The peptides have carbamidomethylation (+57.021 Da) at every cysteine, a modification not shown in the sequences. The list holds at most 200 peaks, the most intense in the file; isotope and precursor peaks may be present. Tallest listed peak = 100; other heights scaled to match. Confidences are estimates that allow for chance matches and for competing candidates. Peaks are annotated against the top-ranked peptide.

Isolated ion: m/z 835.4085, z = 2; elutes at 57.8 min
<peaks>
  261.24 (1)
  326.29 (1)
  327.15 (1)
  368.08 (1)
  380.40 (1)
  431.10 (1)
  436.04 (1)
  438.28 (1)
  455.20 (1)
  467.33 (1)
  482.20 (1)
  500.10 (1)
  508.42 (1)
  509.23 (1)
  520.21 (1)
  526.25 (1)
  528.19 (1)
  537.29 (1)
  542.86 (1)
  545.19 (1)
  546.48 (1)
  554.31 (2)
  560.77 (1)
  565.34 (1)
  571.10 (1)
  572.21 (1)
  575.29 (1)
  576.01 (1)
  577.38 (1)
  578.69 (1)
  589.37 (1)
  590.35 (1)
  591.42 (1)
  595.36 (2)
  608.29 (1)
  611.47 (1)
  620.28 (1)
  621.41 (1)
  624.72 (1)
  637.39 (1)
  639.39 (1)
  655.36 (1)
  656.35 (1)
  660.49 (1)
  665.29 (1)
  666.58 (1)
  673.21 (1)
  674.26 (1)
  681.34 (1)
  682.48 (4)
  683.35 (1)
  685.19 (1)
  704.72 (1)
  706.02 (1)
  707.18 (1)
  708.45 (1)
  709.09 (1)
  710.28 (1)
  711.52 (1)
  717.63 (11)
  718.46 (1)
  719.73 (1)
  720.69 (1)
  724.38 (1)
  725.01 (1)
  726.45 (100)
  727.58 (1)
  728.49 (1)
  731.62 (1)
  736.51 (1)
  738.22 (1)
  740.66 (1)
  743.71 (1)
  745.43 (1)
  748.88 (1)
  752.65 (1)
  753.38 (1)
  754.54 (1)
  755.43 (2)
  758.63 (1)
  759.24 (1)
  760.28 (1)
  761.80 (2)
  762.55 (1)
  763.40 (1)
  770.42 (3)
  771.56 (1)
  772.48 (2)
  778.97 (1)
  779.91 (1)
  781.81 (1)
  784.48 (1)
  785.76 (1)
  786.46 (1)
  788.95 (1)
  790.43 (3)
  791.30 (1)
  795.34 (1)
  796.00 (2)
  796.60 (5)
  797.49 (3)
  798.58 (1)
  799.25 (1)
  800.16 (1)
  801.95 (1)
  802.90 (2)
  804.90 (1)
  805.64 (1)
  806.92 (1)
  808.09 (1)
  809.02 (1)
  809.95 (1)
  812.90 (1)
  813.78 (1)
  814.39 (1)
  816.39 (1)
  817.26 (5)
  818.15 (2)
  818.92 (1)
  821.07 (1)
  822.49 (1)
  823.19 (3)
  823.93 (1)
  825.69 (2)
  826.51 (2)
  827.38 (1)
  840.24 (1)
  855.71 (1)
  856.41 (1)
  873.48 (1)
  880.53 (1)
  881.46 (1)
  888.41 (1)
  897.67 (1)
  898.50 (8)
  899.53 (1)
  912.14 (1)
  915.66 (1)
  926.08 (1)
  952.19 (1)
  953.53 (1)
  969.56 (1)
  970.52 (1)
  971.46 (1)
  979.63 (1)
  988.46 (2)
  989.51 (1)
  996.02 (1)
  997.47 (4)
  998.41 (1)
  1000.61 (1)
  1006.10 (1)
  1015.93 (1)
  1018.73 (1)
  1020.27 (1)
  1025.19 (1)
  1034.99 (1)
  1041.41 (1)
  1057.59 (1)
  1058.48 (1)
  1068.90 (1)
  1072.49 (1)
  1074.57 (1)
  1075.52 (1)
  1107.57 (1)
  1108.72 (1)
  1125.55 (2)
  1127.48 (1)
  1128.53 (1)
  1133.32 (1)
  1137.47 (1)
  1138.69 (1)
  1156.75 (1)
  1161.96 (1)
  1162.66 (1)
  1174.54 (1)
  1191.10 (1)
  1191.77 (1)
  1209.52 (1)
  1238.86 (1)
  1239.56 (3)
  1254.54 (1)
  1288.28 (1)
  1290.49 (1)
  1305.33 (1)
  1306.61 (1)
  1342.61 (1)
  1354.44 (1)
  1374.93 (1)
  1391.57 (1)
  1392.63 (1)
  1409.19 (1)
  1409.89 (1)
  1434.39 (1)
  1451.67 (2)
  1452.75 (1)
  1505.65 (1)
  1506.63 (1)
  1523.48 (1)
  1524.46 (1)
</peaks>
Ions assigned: 682.48 = y6+, 898.50 = y8+, 997.47 = y9+, 1239.56 = y11+, 1451.67 = y13+, 726.45 = y13++, 761.80 = y14++, 988.46 = b9+, 717.63 = y13-H2O++, 755.43 = b7-NH3+, 826.51 = prec-H2O++, 683.35 = y6+ 13C, 899.53 = y8+ 13C, 989.51 = b9+ 13C, 998.41 = y9+ 13C, 1452.75 = y13+ 13C
Peptide call: FAPDNQVTDSSQLNK(+6) - high
Mods: a heavy SILAC label on K15
Precursor error: -1.6 ppm
Explained intensity: 56%
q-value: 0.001
Precursor neutral mass: 1668.802 Da
Residues the ladder does not order: P3-D4, N5-Q6, T8-D9, S10-K15

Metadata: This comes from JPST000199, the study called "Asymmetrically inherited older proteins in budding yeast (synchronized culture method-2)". The sample was sourced from Saccharomyces cerevisiae. Conditions of this sample: run type: fraction series; material: daughter cells; time: one synchronized cell cycle from virgin G1 cells; fraction: 2. enzyme=trypsin. The instrument in this experiment was LTQ Orbitrap. Fragment tolerance: 0.5 m/z.